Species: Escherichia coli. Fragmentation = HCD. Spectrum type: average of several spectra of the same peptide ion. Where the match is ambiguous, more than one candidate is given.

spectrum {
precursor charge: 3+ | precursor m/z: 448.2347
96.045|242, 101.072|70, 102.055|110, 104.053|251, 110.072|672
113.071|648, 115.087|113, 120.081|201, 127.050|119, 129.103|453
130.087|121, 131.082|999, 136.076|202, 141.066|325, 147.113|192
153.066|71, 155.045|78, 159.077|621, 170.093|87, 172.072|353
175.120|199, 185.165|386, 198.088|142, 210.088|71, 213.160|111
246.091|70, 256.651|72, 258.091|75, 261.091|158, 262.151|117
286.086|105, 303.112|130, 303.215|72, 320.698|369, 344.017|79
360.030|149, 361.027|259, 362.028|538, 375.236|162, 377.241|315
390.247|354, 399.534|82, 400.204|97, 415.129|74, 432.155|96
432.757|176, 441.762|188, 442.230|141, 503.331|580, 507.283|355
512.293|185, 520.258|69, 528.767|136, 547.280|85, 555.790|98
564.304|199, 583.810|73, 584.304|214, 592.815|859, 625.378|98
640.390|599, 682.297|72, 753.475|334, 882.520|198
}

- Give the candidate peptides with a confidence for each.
  GTGNMELHLSRK
Probability correct: 0.99

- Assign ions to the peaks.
  y1 at 147.113; y2 at 303.215; y3 at 390.247; y4 at 503.331; y5 at 640.390; y5 2+ at 320.698; y6 at 753.475; y6 2+ at 377.241; y7 at 882.520; y7 2+ at 441.762; y8 2+ at 507.283; y9 2+ at 564.304; y10 2+ at 592.815; b2 at 159.077; y1-H2O at 129.103; y1-NH3 at 130.087; y7-H2O 2+ at 432.757; y9-NH3 2+ at 555.790; y10-H2O 2+ at 583.810; y10-NH3 2+ at 584.304; b2-H2O at 141.066; b3-H2O at 198.088; a2 at 131.082; prec-H2O 3+ at 442.230; internal GN at 172.072; internal NM at 246.091; internal ME at 261.091; internal GNM at 303.112; internal GNME at 432.155; imm E at 102.055; imm M at 104.053; imm H at 110.072

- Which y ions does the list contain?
  y1, y2, y3, y4, y5, y6, y7, y8, y9 and y10.

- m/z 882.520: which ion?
  At m/z 882.520 the ion is y7, which denotes the last 7 residues (ELHLSRK), charge 1+.

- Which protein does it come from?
  Transcription termination factor Rho (rho, P0AG30), residues 337 to 348.

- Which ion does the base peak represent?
  What appears at m/z 131.082 is a2, namely the first 2 residues (GT), charge 1+, minus CO.